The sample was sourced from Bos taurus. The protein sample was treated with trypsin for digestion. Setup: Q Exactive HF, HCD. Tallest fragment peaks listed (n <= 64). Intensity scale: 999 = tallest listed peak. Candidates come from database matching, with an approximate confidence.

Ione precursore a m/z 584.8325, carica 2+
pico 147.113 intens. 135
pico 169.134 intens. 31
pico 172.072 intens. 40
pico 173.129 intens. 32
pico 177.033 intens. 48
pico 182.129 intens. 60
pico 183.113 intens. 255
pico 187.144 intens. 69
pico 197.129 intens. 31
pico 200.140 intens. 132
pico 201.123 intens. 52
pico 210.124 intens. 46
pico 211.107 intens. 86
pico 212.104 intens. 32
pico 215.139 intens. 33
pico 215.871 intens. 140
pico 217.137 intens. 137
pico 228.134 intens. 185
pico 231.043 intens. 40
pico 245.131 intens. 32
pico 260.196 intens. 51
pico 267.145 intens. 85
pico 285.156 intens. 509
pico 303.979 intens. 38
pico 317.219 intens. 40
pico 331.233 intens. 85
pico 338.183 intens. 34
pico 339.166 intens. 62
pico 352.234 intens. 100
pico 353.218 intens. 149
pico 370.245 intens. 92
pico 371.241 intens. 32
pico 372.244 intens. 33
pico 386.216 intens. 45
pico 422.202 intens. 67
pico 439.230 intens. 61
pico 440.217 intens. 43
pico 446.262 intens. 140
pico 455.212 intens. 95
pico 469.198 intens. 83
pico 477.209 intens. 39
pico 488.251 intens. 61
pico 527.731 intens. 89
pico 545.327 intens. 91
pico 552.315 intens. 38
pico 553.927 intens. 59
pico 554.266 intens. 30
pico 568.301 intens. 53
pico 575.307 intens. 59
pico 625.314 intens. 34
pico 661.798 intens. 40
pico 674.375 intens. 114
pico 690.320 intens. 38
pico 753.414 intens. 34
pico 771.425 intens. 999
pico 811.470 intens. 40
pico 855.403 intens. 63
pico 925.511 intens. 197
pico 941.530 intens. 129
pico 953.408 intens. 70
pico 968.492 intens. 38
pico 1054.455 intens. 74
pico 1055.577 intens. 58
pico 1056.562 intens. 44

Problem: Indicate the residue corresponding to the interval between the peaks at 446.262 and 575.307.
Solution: The residue mass of glutamate (E) is 129.043, which matches the gap of 129.045.

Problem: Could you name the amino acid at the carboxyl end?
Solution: Lysine, i.e. K.

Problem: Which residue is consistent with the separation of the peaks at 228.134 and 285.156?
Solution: The gap amounts to 57.022; the matching residue is glycine (G) at residue mass 57.021.

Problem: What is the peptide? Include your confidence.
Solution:
1. INGIPVEELGK (almost certain)

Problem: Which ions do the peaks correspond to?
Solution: {"y1 +K": 147.113, "y3 +LG": 317.219, "y4 +E": 446.262, "y5 +E": 575.307, "y6 +V": 674.375, "y7 +P": 771.425, "y7++": 386.216, "y9 +GI": 941.530, "y10 +N": 1055.577, "b2 +IN": 228.134, "b3 +G": 285.156, "y7-H2O": 753.414, "b2-H2O": 210.124, "b2-NH3": 211.107, "b3-H2O": 267.145, "a2": 200.140, "internal PV-CO": 169.134, "internal NG": 172.072, "internal PV": 197.129, "internal PVEE": 455.212, "internal PVEEL": 568.301}

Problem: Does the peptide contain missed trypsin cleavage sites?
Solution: Count: 0.

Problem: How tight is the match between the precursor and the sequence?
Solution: +0.4 ppm, based on a calculated m/z of 584.8322.

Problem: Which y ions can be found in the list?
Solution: y1, y3, y4, y5, y6, y7, y9 and y10.